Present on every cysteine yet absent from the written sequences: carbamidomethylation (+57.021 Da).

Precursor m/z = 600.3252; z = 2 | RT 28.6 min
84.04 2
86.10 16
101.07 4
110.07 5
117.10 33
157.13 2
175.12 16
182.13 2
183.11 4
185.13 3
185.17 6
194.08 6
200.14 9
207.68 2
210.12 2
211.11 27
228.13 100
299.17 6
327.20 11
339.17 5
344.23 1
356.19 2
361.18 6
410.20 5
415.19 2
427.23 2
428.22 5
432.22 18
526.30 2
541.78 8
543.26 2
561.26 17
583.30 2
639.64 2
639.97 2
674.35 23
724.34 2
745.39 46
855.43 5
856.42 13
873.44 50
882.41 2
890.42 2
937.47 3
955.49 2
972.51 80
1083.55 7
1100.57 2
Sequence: VQVQALEAGER
Probability: 99%
Error: +4.4 ppm | Bonds covered: 9 of 10 | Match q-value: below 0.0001
Annotation: 84.04 = imm(E-H2O) | 86.10 = imm(L/I) | 101.07 = imm(Q) | 157.13 = int. AL-CO | 175.12 = y(1) | 185.13 = int. AL | 200.14 = a(2) | 210.12 = b(2)-H2O | 211.11 = b(2)-NH3 | 228.13 = b(2) | 299.17 = int. VQA | 327.20 = b(3) | 356.19 = int. QVQ | 361.18 = y(3) | 415.19 = y(4)-NH3 | 427.23 = int. QVQA | 428.22 = y(8)-H2O^2+ | 432.22 = y(4) | 526.30 = b(5) | 541.78 = y(10)-H2O^2+ | 543.26 = y(5)-H2O | 561.26 = y(5) | 674.35 = y(6) | 745.39 = y(7) | 855.43 = y(8)-H2O | 856.42 = y(8)-NH3 | 873.44 = y(8) | 955.49 = y(9)-NH3 | 972.51 = y(9) | 1083.55 = y(10)-NH3 | 1100.57 = y(10)

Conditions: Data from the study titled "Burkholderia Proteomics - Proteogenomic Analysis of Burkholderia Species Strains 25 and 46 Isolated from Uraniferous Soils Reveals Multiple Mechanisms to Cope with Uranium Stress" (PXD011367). The sample was taken from Burkholderia sp. H5.7(2011). The protease used was trypsin. The measurements were made on Q Exactive.